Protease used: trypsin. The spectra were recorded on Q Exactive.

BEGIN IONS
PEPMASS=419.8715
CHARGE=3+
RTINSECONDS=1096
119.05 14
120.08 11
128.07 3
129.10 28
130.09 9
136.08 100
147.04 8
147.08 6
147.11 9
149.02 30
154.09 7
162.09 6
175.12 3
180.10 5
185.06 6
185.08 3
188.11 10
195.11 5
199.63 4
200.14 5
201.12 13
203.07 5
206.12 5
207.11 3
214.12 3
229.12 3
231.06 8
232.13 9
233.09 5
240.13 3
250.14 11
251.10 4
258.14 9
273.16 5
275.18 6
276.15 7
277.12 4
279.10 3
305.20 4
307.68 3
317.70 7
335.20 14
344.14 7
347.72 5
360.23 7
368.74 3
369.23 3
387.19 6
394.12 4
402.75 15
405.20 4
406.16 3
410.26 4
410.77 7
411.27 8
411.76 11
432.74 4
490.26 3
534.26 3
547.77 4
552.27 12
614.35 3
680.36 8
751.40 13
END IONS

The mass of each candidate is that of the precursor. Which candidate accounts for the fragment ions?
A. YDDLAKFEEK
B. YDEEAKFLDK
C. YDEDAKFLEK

The answer is A, YDDLAKFEEK. Matched ions (b and y): 11 for A, 4 for B and 5 for C.

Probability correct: 99%
Interpreted peaks:
  120.08 immonium F
  129.10 y(1)-H2O
  130.09 y(1)-NH3
  136.08 immonium Y
  147.11 y(1)
  251.10 a(2)
  258.14 y(2)-H2O
  276.15 y(2)
  279.10 b(2)
  344.14 int. DDL
  387.19 y(3)-H2O
  394.12 b(3)
  405.20 y(3)
  406.16 int. FEE
  432.74 y(7)^2
  490.26 y(8)^2
  534.26 y(4)-H2O
  547.77 y(9)^2
  552.27 y(4)
  680.36 y(5)
  751.40 y(6)